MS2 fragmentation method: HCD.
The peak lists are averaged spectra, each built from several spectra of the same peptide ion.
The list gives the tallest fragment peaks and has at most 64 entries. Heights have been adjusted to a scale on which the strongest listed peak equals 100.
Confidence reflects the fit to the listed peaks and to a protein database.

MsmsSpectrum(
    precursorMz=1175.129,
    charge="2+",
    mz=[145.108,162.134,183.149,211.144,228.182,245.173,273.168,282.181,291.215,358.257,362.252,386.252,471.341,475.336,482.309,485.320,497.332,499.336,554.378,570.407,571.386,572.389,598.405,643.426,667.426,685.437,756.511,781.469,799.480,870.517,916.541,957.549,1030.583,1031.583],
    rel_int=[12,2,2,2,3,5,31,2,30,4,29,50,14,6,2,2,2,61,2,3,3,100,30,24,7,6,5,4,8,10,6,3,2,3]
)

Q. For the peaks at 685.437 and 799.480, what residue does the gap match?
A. The gap equals 114.043 and corresponds to asparagine (N), which has a residue mass of 114.043.

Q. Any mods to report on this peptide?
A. Yes (an iTRAQ 4-plex tag on the N-terminus, carbamidomethylation on C9, carbamidomethylation on C13 and an iTRAQ 4-plex tag on K19).

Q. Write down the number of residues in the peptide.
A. 19 amino acid residues.

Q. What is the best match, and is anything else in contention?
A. [iTRAQ4plex]-QLIVSNASC[Carbamidomethyl]TTNC[Carbamidomethyl]LAPLAK[iTRAQ4plex]
Posterior probability: 0.99
Also possible: none close

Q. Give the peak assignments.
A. y1 (291.215), y2 (362.252), y3 (475.336), y4 (572.389), y5 (643.426), y6 (756.511), y7 (916.541), y8 (1030.583), b1 (273.168), b2 (386.252), b3 (499.336), b4 (598.405), b5 (685.437), b6 (799.480), b7 (870.517), b8 (957.549), y4-H2O (554.378), b3-NH3 (482.309), b5-H2O (667.426), b6-H2O (781.469), a1 (245.173), a2 (358.257), a3 (471.341), a4 (570.407), internal-PL-CO (183.149), internal-PL (211.144), internal-LAP (282.181), cleaved tag (145.108), y8 13C (1031.583)